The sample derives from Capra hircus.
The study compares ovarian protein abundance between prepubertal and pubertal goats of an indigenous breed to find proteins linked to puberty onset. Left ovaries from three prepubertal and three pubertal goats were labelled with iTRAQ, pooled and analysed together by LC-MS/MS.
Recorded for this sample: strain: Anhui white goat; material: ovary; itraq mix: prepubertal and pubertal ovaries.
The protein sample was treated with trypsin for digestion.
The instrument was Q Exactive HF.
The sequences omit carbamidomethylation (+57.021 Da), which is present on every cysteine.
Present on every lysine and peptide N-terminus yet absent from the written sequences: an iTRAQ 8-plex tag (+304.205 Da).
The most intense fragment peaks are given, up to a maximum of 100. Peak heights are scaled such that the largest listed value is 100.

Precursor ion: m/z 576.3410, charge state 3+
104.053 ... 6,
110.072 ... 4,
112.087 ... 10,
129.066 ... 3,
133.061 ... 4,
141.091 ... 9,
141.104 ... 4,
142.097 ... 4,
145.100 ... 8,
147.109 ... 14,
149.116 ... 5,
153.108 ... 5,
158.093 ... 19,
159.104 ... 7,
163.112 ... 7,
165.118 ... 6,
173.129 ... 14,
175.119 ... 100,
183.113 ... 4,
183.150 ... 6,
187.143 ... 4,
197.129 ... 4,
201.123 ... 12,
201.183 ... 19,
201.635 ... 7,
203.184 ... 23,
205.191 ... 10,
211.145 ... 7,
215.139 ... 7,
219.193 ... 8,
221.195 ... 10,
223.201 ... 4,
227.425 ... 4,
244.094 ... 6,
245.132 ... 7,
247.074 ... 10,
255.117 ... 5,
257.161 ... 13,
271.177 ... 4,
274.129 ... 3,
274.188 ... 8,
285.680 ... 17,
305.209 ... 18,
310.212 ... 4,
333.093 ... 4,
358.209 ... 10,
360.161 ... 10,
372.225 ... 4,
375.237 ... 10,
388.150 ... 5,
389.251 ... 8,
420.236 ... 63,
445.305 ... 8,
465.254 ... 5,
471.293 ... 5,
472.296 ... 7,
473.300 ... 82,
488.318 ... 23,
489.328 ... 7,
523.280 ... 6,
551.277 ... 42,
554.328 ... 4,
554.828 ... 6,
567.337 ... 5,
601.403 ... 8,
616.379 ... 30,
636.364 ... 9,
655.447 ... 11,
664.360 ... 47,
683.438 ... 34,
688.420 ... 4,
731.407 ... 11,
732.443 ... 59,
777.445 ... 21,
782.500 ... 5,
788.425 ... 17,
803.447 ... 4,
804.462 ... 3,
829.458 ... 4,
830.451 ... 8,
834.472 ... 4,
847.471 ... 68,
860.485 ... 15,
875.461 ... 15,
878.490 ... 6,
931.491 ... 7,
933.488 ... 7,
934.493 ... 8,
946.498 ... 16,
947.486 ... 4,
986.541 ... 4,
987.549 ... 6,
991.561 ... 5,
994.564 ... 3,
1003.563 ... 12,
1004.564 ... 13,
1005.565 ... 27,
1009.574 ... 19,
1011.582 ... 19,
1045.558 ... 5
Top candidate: PAPLVASGNQVTLR 0.99
Molecular formula: C69[13C]7H131N22[15N]O22 | Theoretical neutral mass: 1726.0044 Da | Precursor error: -1.9 ppm | Cleavages seen: 7 of 13 | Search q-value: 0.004 | Protein: Procollagen C-endopeptidase enhancer (PCOLCE, A0A8C2Y0C4) | Residues: 118-131 | Organism: Capra hircus | Order taken from the database: P1-A2, P3-L4, A6-N9, T12-L13
Explained peaks: 175.119 is y1, 389.251 is y3, 488.318 is y4, 616.379 is y5, 473.300 is b2, 683.438 is b4, 782.500 is b5, 158.093 is y1-NH3, 271.177 is y2-NH3, 372.225 is y3-NH3, 471.293 is y4-NH3, 445.305 is a2, 655.447 is a4, 310.212 is int(PLV), 112.087 is immonium R-NH3